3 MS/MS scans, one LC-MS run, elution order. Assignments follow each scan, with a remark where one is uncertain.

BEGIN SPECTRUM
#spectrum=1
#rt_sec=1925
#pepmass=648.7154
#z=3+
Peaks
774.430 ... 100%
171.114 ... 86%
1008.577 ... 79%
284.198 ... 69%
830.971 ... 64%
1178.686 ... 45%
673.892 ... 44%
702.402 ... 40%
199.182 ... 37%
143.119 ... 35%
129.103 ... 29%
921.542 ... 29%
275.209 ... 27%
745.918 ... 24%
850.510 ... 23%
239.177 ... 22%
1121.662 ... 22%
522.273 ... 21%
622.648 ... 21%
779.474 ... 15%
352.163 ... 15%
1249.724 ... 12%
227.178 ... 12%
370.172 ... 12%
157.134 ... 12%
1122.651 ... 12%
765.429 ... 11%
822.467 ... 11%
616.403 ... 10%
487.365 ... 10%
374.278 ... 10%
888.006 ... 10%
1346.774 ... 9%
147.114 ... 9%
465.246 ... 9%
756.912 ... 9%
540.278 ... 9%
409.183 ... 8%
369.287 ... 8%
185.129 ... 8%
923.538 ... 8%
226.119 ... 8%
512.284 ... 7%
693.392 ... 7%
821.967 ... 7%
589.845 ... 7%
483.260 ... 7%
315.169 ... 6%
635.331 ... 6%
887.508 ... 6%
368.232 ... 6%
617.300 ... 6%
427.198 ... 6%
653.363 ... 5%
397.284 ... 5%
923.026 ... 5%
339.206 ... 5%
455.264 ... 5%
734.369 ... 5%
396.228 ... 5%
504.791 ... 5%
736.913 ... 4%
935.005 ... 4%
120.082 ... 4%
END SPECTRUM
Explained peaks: y1+ +K at 147.11 | y2+ +K at 275.21 | y3+ +V at 374.28 | y4+ +L at 487.37 | y5+ +E at 616.40 | y6+ +Y at 779.47 | y7+ +A at 850.51 | y8+ +A at 921.54 | y9+ +S at 1008.58 | y9++ at 504.79 | y10+ +L at 1121.66 | y11+ +G at 1178.69 | y11++ at 589.85 | y12+ +A at 1249.72 | y13+ +P at 1346.77 | y13++ at 673.89 | y14++ +G at 702.40 | y15++ +S at 745.92 | y16++ +G at 774.43 | y17++ +I at 830.97 | y18++ +I at 887.51 | y19++ +A at 923.03 | b2+ +VA at 171.11 | b3+ +I at 284.20 | b4+ +I at 397.28 | y1-H2O+ at 129.10 | y14-H2O++ at 693.39 | y15-H2O++ at 736.91 | y16-H2O++ at 765.43 | y17-H2O++ at 821.97 | a2+ at 143.12 | a4+ at 369.29 | int(AI-CO) at 157.13 | int(AI) at 185.13 | int(II-CO) at 199.18 | int(GPA) at 226.12 | int(II) at 227.18 | int(IGSG) at 315.17 | int(PAGL) at 339.21 | y17-H2O++ 13C at 822.47 | y18++ 13C at 888.01
Sequence: VAIIGSGPAGLSAAYELVKK (almost certain, 99%)

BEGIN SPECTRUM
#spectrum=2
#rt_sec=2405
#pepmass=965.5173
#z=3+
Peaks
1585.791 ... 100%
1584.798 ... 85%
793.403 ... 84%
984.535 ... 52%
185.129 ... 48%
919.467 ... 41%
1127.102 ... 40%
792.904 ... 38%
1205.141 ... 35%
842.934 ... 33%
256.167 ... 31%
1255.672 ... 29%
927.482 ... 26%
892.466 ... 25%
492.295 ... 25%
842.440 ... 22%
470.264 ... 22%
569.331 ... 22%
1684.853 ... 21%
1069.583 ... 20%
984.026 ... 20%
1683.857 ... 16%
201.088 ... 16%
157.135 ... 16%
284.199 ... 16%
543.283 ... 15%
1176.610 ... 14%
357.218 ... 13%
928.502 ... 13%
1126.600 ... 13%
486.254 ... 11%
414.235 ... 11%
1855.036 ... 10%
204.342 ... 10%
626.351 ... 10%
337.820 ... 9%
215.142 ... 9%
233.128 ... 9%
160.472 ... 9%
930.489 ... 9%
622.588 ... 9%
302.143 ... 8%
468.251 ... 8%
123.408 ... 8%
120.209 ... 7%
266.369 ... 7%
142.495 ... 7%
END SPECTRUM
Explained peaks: y4+ at 492.30 | y8+ at 919.47 | y13+ at 1584.80 | y13++ at 792.90 | y14+ +V at 1683.86 | y14++ at 842.44 | y17++ +LAV at 984.03 | y20++ +DGI at 1126.60 | b2+ +LA at 185.13 | b3+ +A at 256.17 | b5+ +ET at 486.25 | b6+ +G at 543.28 | b10+ at 927.48 | b5-H2O+ at 468.25 | a2+ at 157.14 | int(GIL) at 284.20 | y13++ 13C at 793.40 | y14++ 13C at 842.93 | y17++ 13C at 984.54 | y20++ 13C at 1127.10 | y13+ 13C at 1585.79 | y14+ 13C at 1684.85
Sequence: LAAETGVDGILAVVPYYNKPSQDGLFR picked at isotope +1 (highly likely, 90%)

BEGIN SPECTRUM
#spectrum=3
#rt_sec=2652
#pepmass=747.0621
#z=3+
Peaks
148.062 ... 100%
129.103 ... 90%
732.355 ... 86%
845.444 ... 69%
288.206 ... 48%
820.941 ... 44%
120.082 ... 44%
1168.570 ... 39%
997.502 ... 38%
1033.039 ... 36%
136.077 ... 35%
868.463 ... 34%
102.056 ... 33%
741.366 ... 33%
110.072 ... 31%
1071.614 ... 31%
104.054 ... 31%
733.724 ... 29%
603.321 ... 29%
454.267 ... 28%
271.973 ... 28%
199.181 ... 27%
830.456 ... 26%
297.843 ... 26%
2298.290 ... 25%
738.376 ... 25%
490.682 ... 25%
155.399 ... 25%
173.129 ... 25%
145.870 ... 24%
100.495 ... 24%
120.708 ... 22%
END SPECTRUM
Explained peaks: y2+ +LR at 288.21 | y5+ +EAD at 603.32 | y6+ +E at 732.36 | y7+ +L at 845.44 | y9+ +LL at 1071.61 | b13+ at 1168.57 | immonium E at 102.06
Sequence: PNVTNGGAGESLALLLEEADLR (about even, 60%) or something else (about even, 40%)

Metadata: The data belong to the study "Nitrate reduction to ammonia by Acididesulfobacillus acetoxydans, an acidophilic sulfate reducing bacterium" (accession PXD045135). Species: Acididesulfobacillus acetoxydans. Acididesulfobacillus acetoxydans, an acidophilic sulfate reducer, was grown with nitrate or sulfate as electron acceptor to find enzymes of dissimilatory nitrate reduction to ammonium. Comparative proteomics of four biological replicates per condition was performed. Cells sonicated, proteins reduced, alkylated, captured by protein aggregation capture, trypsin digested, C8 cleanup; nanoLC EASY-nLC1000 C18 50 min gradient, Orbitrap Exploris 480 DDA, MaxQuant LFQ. Experimental condition: strain: DSM 29876; material: cells; medium: anoxic basal medium with glycerol and yeast extract; time: mid-exponential phase; treatment: sulfate as electron acceptor (20 mM sulfate). The digestion used trypsin. The fragmentation method was HCD, and the measurements were made on Orbitrap Exploris 480.